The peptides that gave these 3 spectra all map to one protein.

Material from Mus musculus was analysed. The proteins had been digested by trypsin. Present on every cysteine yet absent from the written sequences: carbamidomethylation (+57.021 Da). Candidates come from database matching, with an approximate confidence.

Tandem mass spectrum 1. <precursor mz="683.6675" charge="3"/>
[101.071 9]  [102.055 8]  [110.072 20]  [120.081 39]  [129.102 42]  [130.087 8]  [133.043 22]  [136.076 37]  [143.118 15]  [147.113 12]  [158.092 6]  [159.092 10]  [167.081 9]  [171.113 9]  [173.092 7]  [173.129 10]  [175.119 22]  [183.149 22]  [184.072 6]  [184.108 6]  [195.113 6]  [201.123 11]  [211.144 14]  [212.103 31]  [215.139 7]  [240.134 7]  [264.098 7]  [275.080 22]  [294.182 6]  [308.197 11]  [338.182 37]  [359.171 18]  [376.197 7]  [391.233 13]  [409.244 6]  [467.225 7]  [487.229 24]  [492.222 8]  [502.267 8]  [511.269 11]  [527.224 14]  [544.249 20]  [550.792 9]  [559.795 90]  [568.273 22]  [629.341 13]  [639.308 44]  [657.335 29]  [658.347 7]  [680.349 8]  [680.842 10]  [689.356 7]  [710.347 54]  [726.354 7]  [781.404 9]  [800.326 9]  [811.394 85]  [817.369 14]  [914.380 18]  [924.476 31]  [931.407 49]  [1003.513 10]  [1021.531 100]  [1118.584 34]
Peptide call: PNFQGLCNPPLTAATEYR
Match confidence: 99%
Assigned peaks: 101.07: immonium Q | 102.06: immonium E | 120.08: immonium F | 133.04: immonium C(cam) | 136.08: immonium Y | 143.12: int GL-CO | 158.09: y1-NH3 | 171.11: int GL | 173.09: int TA | 175.12: y1 | 183.15: int PL-CO | 184.11: a2 | 195.11: int PP | 211.14: int PL | 212.10: b2 | 215.14: int LT | 275.08: int CN | 308.20: int PPL | 338.18: y2 | 359.17: b3 | 409.24: int PPLT | 467.23: y3 | 487.23: b4 | 502.27: y9-H2O^2 | 511.27: y9^2 | 527.22: b5-NH3 | 544.25: b5 | 550.79: y10-H2O^2 | 559.80: y10^2 | 568.27: y4 | 629.34: a6 | 639.31: y5 | 657.34: b6 | 710.35: y6 | 811.39: y7 | 817.37: b7 | 914.38: b8-NH3 | 924.48: y8 | 931.41: b8 | 1003.51: y9-H2O | 1021.53: y9 | 1118.58: y10

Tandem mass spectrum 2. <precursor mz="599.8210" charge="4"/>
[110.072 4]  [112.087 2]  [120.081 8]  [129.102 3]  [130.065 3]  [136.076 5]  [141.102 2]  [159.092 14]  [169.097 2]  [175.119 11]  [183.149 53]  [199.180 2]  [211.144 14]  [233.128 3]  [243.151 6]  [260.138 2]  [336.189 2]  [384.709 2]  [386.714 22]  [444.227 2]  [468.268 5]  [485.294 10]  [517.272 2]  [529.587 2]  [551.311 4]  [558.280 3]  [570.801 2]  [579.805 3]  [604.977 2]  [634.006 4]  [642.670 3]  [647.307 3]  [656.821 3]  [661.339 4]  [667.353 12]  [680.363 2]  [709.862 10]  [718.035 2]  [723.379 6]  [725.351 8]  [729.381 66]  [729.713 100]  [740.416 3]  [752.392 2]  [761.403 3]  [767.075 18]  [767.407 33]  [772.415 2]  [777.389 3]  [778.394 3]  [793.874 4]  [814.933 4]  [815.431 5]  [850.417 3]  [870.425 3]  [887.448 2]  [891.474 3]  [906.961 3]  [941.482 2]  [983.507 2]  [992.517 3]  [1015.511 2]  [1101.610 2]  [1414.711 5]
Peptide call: PIWTNRPIPYSAIDTWPGRR
Match confidence: 99%
Assigned peaks: 112.09: immonium R-NH3 | 136.08: immonium Y | 159.09: immonium W | 175.12: y1 | 183.15: a2 | 211.14: b2 | 243.15: y4^2 | 336.19: y5^2 | 384.71: b6^2 | 386.71: y6^2 | 444.23: y7^2 | 468.27: y4-NH3 | 485.29: y4 | 558.28: int WTNR | 570.80: y10-H2O^2 | 579.81: y10^2 | 647.31: int PYSAID | 661.34: y11^2 | 667.35: y17^3 | 709.86: y12^2 | 729.38: y18^3 | 729.71: y18^3 13C | 767.08: y19^3 | 767.41: y19^3 13C | 772.42: y6 | 814.93: y14^2 | 815.43: y14^2 13C | 870.43: y7-NH3 | 887.45: y7 | 941.48: y16-NH3^2 | 983.51: y8-NH3

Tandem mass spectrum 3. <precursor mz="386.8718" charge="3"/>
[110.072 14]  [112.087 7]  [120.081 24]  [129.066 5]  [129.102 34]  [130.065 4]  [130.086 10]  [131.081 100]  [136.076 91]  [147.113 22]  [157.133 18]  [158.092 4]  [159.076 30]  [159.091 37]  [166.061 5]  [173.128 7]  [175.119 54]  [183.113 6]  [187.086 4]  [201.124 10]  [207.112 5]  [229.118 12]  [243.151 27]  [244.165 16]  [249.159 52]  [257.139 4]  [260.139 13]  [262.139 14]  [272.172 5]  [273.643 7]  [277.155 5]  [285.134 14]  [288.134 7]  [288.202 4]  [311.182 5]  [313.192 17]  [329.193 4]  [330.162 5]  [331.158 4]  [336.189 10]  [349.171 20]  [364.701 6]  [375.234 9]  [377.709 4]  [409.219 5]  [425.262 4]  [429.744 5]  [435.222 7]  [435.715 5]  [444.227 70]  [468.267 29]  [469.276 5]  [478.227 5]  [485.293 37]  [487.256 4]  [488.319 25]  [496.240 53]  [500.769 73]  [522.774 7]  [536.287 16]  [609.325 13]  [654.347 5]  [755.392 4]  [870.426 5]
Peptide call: SAIDTWPGRR
Match confidence: 99%
Assigned peaks: 112.09: immonium R-NH3 | 131.08: a2 | 158.09: y1-NH3 | 159.08: b2 | 159.09: immonium W | 175.12: y1 | 201.12: int ID-CO | 229.12: int ID | 243.15: y4^2 | 244.17: a3 | 260.14: int TW-CO | 288.13: int TW | 311.18: int PGR | 336.19: y5^2 | 377.71: y6-H2O^2 | 435.22: y7-H2O^2 | 435.72: y7-NH3^2 | 444.23: y7^2 | 468.27: y4-NH3 | 485.29: y4 | 500.77: y8^2 | 536.29: y9^2 | 654.35: y5-NH3 | 755.39: y6-NH3 | 870.43: y7-NH3

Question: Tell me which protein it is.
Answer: Uroplakin-3a (Upk3a, Q9JKX8).

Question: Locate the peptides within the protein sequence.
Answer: PNFQGLCNPPLTAATEYR (146-163), PIWTNRPIPYSAIDTWPGRR (185-204), SAIDTWPGRR (195-204).

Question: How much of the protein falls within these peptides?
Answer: Residues covered: 38; residues in the protein: 287; coverage: 13%.